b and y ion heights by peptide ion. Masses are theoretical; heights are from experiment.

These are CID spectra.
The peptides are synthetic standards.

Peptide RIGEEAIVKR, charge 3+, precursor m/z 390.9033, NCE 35
152.111 [1] [y2++]
175.119 [28] [y1+]
201.645 [9] [y3++]
228.632 [2] [b4++]
258.187 [24] [y4++]
270.192 [10] [b2+]
293.153 [5] [b5++]
293.705 [89] [y5++]
303.214 [30] [y2+]
327.214 [5] [b3+]
328.672 [5] [b6++]
358.227 [18] [y6++]
385.214 [88] [b7++]
402.282 [100] [y3+]
422.748 [3] [y7++]
434.748 [4] [b8++]
451.259 [6] [y8++]
456.257 [32] [b4+]
498.795 [6] [b9++]
507.801 [9] [y9++]
515.366 [36] [y4+]
585.299 [65] [b5+]
586.404 [29] [y5+]
656.336 [54] [b6+]
715.446 [2] [y6+]
769.420 [11] [b7+]
868.489 [2] [b8+]
901.510 [1] [y8+]

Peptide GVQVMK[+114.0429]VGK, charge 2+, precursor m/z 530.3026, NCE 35
157.097 [6] [b2+]
204.134 [26] [y2+]
285.156 [60] [b3+]
303.203 [34] [y3+]
338.694 [2] [y5++]
384.224 [31] [b4+]
388.228 [1] [y6++]
452.258 [85] [y7++]
457.250 [1] [b8++]
501.792 [12] [y8++]
515.265 [26] [b5+]
545.341 [58] [y4+]
676.381 [100] [y5+]
757.403 [26] [b6+]
775.449 [87] [y6+]
856.471 [38] [b7+]
903.508 [21] [y7+]
913.492 [24] [b8+]

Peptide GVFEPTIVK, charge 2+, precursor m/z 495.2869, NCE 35
157.097 [5] [b2+]
246.181 [3] [y2+]
304.166 [6] [b3+]
417.242 [100] [y7++]
433.208 [11] [b4+]
466.776 [4] [y8++]
557.366 [27] [y5+]
686.408 [15] [y6+]
744.393 [3] [b7+]
833.477 [41] [y7+]
843.461 [4] [b8+]

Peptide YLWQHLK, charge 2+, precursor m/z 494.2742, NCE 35
147.113 [3] [y1+]
260.197 [7] [y2+]
277.155 [17] [b2+]
356.200 [12] [y5++]
397.256 [8] [y3+]
412.742 [13] [y6++]
421.221 [1] [b6++]
463.234 [8] [b3+]
525.314 [11] [y4+]
591.293 [4] [b4+]
711.394 [100] [y5+]
728.352 [7] [b5+]
824.478 [6] [y6+]
841.436 [12] [b6+]

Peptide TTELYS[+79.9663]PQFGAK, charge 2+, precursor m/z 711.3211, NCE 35
203.103 [2] [b2+]
218.150 [2] [y2+]
275.171 [20] [y3+]
332.145 [23] [b3+]
422.240 [25] [y4+]
445.229 [25] [b4+]
489.210 [10] [y8++]
545.752 [7] [y9++]
550.298 [7] [y5+]
608.293 [41] [b5+]
610.273 [47] [y10++]
647.351 [77] [y6+]
660.797 [14] [y11++]
775.291 [2] [b6+]
814.349 [100] [y7+]
872.344 [2] [b7+]
977.413 [83] [y8+]
1000.402 [5] [b8+]
1090.497 [32] [y9+]
1147.471 [10] [b9+]
1219.539 [9] [y10+]
1275.529 [7] [b11+]

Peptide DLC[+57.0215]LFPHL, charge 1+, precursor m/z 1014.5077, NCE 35
366.214 [100] [y3+]
389.149 [10] [b3+]
502.233 [9] [b4+]
513.282 [16] [y4+]
626.366 [9] [y5+]
649.301 [16] [b5+]
746.354 [5] [b6+]
786.397 [17] [y6+]
883.413 [67] [b7+]
899.481 [51] [y7+]

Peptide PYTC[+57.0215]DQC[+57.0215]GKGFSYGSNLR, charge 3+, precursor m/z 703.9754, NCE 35
261.123 [5] [b2+]
362.171 [2] [b3+]
402.246 [1] [y3+]
489.278 [3] [y4+]
500.746 [1] [y9++]
522.202 [3] [b4+]
546.299 [16] [y5+]
564.793 [3] [y10++]
584.232 [2] [b10++]
593.304 [4] [y11++]
637.229 [11] [b5+]
657.766 [5] [b11++]
673.320 [7] [y12++]
709.363 [7] [y6+]
737.349 [16] [y13++]
765.287 [4] [b6+]
782.813 [2] [b13++]
794.862 [9] [y14++]
796.395 [21] [y7+]
811.324 [1] [b14++]
874.878 [18] [y15++]
911.862 [1] [b16++]
925.318 [100] [b7+]
943.463 [4] [y8+]
968.404 [1] [b17++]
982.339 [3] [b8+]
1000.485 [16] [y9+]
1006.933 [22] [y17++]
1110.434 [2] [b9+]

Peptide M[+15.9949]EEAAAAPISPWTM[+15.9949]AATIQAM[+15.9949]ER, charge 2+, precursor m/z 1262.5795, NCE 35
451.197 [1] [y3+]
522.234 [2] [y4+]
548.202 [2] [b5+]
619.239 [6] [b6+]
650.293 [12] [y5+]
690.276 [22] [b7+]
763.377 [4] [y6+]
769.361 [2] [y13++]
864.424 [9] [y7+]
900.413 [7] [b9+]
917.945 [7] [y16++]
935.461 [4] [y8+]
953.464 [8] [y17++]
987.445 [8] [b10+]
988.982 [2] [y18++]
1006.499 [6] [y9+]
1024.501 [2] [y19++]
1060.019 [2] [y20++]
1124.541 [3] [y21++]
1153.534 [4] [y10+]
1371.625 [1] [b13+]
1518.660 [4] [b14+]
1537.714 [39] [y13+]
1589.697 [2] [b15+]
1624.746 [39] [y14+]
1660.734 [6] [b16+]
1737.830 [2] [y15+]
1761.782 [2] [b17+]
1834.883 [100] [y16+]
1874.866 [10] [b18+]
1905.920 [16] [y17+]
1976.957 [7] [y18+]

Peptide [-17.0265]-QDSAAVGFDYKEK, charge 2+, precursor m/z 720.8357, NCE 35
314.098 [5] [b3+]
385.135 [41] [b4+]
404.250 [2] [y3+]
443.719 [1] [y7++]
456.173 [48] [b5+]
493.253 [3] [y8++]
528.772 [7] [y9++]
555.241 [10] [b6+]
564.290 [3] [y10++]
567.314 [14] [y4+]
607.806 [14] [y11++]
612.262 [6] [b7+]
682.341 [11] [y5+]
759.331 [1] [b8+]
829.409 [9] [y6+]
886.430 [100] [y7+]
985.499 [27] [y8+]
1056.536 [6] [y9+]
1294.559 [3] [b12+]